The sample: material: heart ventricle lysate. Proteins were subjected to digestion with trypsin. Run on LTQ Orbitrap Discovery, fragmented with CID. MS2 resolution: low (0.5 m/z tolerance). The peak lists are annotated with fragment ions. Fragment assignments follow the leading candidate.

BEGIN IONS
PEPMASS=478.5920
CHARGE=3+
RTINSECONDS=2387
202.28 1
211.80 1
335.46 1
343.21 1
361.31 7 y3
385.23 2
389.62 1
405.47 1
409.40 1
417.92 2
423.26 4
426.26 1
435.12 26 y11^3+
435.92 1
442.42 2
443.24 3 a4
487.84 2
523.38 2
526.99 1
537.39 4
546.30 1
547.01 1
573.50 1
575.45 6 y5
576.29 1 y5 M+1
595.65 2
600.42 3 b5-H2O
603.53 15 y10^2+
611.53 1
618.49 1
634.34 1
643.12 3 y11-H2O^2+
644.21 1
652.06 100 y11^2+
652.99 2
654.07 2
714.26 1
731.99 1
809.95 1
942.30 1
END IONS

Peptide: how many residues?
It has 12 residues.

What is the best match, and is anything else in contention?
MPNQFLKVDVSR
Estimated probability: 0.99

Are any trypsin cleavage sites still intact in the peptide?
Yes, 1; the enzyme did not cut after K7.

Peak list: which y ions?
y3, y5, y10 and y11.

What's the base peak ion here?
m/z 652.06 is y11^2+: the last 11 residues (PNQFLKVDVSR), charge 2+.